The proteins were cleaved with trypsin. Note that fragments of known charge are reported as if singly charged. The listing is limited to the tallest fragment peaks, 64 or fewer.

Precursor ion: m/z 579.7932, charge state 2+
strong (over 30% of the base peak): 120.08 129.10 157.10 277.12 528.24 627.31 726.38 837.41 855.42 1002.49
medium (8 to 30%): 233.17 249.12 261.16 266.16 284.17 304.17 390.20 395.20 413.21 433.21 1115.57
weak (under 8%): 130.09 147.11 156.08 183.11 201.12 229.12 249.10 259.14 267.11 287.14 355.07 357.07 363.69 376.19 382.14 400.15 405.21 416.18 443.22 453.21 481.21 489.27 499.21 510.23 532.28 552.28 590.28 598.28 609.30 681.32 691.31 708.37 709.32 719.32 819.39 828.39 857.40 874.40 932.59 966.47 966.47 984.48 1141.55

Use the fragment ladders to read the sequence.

In neutral form, the 2+ precursor at m/z 579.7932 has a mass of 1157.572 Da.

y ions: C-terminus first, starting mass water plus a proton (19.018):
y1 147.11: +128.09 = K
y2 284.17: +137.06 = H
y3 413.21: +129.04 = E
y4 528.24: +115.03 = D
y5 627.31: +99.07 = V
y6 726.38: +99.07 = V
y7 855.42: +129.04 = E
y8 1002.49: +147.07 = F
What remains between the final y ion and the whole peptide (MH+)? 156.09 = a gap consistent with R, or G + V

b ions, from the N-terminus, starting at a proton (1.007):
b 157.10: +156.09 = a gap consistent with R, or G + V
b 304.17: +147.07 = F
b 433.21: +129.04 = E
b 532.28: +99.07 = V

Result: (156.09 Da)FEVVDEHK, incomplete where a mass is shown.

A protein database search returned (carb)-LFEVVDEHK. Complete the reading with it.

The gap of 156.09 is (carb)-L, calculated 156.090.
Peptide mass: 1157.572 Da (calculated).

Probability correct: 0.85
Ions assigned: 147.11 y1, 284.17 y2, 413.21 y3, 528.24 y4, 627.31 y5, 726.38 y6, 363.69 y6++, 855.42 y7, 1002.49 y8, 157.10 b1, 304.17 b2, 433.21 b3, 532.28 b4, 130.09 y1-NH3, 266.16 y2-H2O, 395.20 y3-H2O, 510.23 y4-H2O, 609.30 y5-H2O, 708.37 y6-H2O, 837.41 y7-H2O, 984.48 y8-H2O, 857.40 b7-H2O, 129.10 a1, 405.21 a3, 201.12 int EV-CO, 229.12 int EV, 249.10 int EH-H2O, 249.12 int FE-CO, 267.11 int EH, 277.12 int FE, 376.19 int FEV, 382.14 int DEH, 443.22 int EVVD, 481.21 int VDEH, 120.08 immonium F